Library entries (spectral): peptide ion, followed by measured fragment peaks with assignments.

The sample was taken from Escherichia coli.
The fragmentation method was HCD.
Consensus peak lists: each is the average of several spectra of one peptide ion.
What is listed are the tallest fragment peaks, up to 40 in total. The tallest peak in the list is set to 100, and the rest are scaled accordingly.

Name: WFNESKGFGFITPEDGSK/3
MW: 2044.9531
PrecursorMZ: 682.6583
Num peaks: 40
147.11 12 y1+
159.09 55 immonium W
159.11 38
170.06 25
187.11 14
218.15 16
234.13 15
289.13 29
291.17 21 y3+
306.16 30 a2+
316.65 12 y6++
331.68 13
347.19 12
406.19 19 y4+
441.72 22
500.26 12
574.28 16
575.30 14
604.30 13
632.29 71 y6+
662.36 83
690.33 13
717.39 12
733.34 44 y7+
747.35 80
769.35 35
787.36 45
793.40 13
846.42 49 y8+
856.91 13 y16++
872.45 13
873.40 12
900.44 100
930.44 15 y17++
933.45 59
999.51 60
1001.47 22
1046.54 29
1181.62 18
1254.60 14 y12+
Conf.: confident

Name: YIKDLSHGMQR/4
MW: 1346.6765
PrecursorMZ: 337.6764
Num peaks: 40
102.06 4
104.05 5 immonium M
110.07 39 immonium H
119.05 23
120.08 6
129.10 68
130.09 4
136.08 100 immonium Y
143.12 30
147.04 13
147.11 5
158.09 4 y1-NH3+
173.13 3 internal LS-CO
175.12 27 y1+
183.11 5 internal LS-H2O
195.09 4 internal HG
197.10 3 internal SH-CO
201.12 21 internal LS
217.14 7
225.10 7 internal SH
226.12 6
229.12 8 internal DL
244.13 4 internal KD
249.16 6 a2+
286.15 5 y2-NH3+
303.18 7 y2+
314.65 18 y5++
352.17 4
358.17 15 y6++
375.23 10
414.71 5 y7++
434.22 4 y3+
472.22 18 y8++
491.24 32 y4+
527.76 5 y9-NH3++
536.27 16 y9++
628.30 10 y5+
715.33 13 y6+
828.42 4 y7+
943.44 5 y8+
Conf.: confident

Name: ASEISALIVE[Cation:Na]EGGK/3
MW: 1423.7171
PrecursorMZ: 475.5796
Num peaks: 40
102.05 64 immonium E
113.07 28
120.08 45
129.10 86 y1-H2O+
130.09 56 y1-NH3+
131.08 92 y3++
136.08 26
141.07 24 b2-H2O+
147.11 70 y1+
159.08 63 b2+
169.10 28
173.13 95 internal IS-CO
175.12 40
186.12 100 y2-H2O+
189.09 53 internal SE-CO
197.13 25
201.12 30 internal IS
204.13 46 y2+
214.12 28
215.14 71
217.08 66 internal SE
261.16 81 y3+
270.11 26 b3-H2O+
372.19 44 y4-H2O+
390.20 41 y4+
418.22 26
501.23 27
519.24 38
553.26 28
618.31 38
640.29 44 y6+
666.34 57
694.34 27
735.39 84
753.37 53 y7+
779.43 30
866.46 38 y8+
896.43 32
937.50 35 y9+
1024.53 97 y10+
Conf.: confident

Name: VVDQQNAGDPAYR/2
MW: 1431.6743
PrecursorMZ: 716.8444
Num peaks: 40
101.07 6 immonium Q
110.07 5
129.10 6
130.09 3
133.06 6
147.11 8
158.09 4 y1-NH3+
169.10 4 internal PA
171.15 28 a2+
175.12 19 y1+
185.17 9
199.14 13 b2+
200.14 5
213.16 4
226.08 3
227.07 3
227.18 3
228.13 9
240.10 3
258.15 4
260.20 6
314.17 6 b3+
321.16 5 y2-NH3+
331.20 3
337.11 3
338.18 4 y2+
343.16 4 internal VDQ
354.14 4
372.15 3 internal DQQ
489.25 9 y4-NH3+
506.27 100 y4+
649.27 3
678.32 9 y6+
749.36 8 y7+
863.40 12 y8+
974.43 4 y9-NH3+
991.46 6 y9+
1102.49 3 y10-NH3+
1221.53 3
1234.55 6 y11+
Conf.: confident